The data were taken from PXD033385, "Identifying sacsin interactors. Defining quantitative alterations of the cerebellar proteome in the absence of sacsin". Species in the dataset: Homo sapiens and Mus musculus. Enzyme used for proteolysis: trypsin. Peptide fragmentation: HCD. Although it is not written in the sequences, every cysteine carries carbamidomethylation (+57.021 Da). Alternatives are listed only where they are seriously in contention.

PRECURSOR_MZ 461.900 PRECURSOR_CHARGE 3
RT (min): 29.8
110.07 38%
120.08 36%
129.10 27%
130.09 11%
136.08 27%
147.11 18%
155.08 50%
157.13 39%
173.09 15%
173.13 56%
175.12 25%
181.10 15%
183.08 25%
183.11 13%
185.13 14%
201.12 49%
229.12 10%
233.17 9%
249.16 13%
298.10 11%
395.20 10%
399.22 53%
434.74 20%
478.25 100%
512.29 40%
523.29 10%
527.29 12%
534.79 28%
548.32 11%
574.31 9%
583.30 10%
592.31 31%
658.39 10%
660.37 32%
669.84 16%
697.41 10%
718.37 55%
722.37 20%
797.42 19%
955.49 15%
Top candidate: EADISAHEDRLK, 99%
Intensity explained: 57%
Precursor neutral mass: 1382.678 Da
What each peak is: 110.07 -> imm. H | 129.10 -> y1-H2O | 130.09 -> y1-NH3 | 147.11 -> y1 | 173.09 -> a2 | 173.13 -> int IS-CO | 183.08 -> b2-H2O | 183.11 -> int IS-H2O | 201.12 -> int IS | 229.12 -> int DI | 298.10 -> b3-H2O | 399.22 -> y6²⁺ | 434.74 -> y7²⁺ | 478.25 -> y8²⁺ | 534.79 -> y9²⁺ | 583.30 -> y10-H2O²⁺ | 592.31 -> y10²⁺ | 660.37 -> y5 | 797.42 -> y6 | 955.49 -> y8